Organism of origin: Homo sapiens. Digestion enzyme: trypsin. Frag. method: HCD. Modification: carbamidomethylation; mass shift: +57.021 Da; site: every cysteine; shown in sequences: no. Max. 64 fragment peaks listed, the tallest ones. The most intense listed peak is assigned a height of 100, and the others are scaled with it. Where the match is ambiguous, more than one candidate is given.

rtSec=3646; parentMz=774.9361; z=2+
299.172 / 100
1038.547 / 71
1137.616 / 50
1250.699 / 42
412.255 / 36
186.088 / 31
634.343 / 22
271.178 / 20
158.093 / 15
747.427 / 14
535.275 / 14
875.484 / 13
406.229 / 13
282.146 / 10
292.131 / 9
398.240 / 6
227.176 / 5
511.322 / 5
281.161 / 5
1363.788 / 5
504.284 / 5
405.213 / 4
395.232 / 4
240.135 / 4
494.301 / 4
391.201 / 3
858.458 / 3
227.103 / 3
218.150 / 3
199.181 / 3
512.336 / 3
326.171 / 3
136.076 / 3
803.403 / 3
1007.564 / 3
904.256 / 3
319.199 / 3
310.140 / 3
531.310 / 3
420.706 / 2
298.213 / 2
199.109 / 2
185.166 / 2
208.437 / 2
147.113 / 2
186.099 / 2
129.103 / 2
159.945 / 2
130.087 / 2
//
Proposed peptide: NALLVYQIVESTAK (prob. 99%)
Theoretical neutral mass: 1547.8559 Da | Precursor mass error: +1.1 ppm | Intensity explained: 92% | From protein: Protocadherin Fat 3 (FAT3, Q8TDW7) | Organism: Homo sapiens | Stretches of unproven order: N1-A2
Peak identities:
129.10: y1-H2O
130.09: y1-NH3
136.08: immonium Y
147.11: y1
158.09: a2
186.09: b2
199.18: internal LL-CO
218.15: y2
227.18: internal LL
271.18: a3
281.16: b3-H2O
282.15: b3-NH3
292.13: internal YQ
298.21: internal ALL
299.17: b3
319.20: y3
391.20: internal VYQ
395.23: b4-NH3
405.21: internal YQI
406.23: y4
412.26: b4
494.30: b5-NH3
504.28: internal LVYQ
511.32: b5
535.28: y5
634.34: y6
747.43: y7
858.46: y8-NH3
875.48: y8
1038.55: y9
1137.62: y10
1250.70: y11
1363.79: y12